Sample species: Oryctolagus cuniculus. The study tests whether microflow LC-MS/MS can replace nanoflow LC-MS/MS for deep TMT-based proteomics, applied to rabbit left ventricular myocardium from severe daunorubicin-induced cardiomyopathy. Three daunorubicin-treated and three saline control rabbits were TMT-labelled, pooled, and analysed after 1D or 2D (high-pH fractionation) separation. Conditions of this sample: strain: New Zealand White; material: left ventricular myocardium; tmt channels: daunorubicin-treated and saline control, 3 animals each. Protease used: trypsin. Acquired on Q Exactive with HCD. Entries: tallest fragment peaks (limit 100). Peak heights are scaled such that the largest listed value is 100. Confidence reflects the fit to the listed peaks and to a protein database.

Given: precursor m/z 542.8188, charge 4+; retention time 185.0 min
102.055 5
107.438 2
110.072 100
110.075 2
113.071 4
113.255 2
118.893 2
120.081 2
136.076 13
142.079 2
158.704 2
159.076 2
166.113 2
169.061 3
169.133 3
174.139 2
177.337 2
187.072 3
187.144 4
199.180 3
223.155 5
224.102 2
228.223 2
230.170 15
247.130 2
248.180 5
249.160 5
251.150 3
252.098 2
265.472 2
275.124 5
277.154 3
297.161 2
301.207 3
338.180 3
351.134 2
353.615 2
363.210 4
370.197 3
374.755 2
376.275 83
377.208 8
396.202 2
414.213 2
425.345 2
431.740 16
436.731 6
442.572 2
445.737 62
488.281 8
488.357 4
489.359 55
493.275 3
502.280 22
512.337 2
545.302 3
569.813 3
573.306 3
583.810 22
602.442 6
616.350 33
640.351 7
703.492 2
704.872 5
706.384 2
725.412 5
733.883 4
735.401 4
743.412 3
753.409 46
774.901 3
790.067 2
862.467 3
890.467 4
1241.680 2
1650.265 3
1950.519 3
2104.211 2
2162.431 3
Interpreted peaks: 376.275 y1 +K[+229.1629]; 489.359 y2 +L; 602.442 y3 +L; 703.492 y4 +T; 301.207 b1 +[+229.1629]-A; 616.350 b4 +LSD; 753.409 b5 +H; 377.208 b5^2; 890.467 b6 +H; 445.737 b6^2; 502.280 b7^2 +I; 583.810 b8^2 +Y; 640.351 b9^2 +L; 704.872 b10^2 +E; 735.401 b5-18; 436.731 b6-18^2; 493.275 b7-18^2; 774.901 b12-18^2; 725.412 a5; 862.467 a6; 159.076 int GT; 169.061 int EG-18; 187.072 int EG; 223.155 int HI-28; 247.130 int HH-28; 249.160 int IY-28; 251.150 int HI; 275.124 int HH; 277.154 int IY; 414.213 int HIY; 102.055 E immonium; 110.072 H immonium; 136.076 Y immonium; 230.170 intact tag
First choice: [+229.1629]-ALSDHHIYLEGTLLK[+229.1629] (prob. 0.99)
Molecular formula: C94[13C]8H164N22[15N]2O27; Theoretical neutral mass: 2167.2407 Da; Matched intensity: 81%; Backbone bonds with an ion: 12 of 14; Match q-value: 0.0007; Source protein: Fructose-bisphosphate aldolase A (ALDOA, P00883); Position in protein: 216-230; Protein's organism: Oryctolagus cuniculus; Neutral mass: 2167.246 Da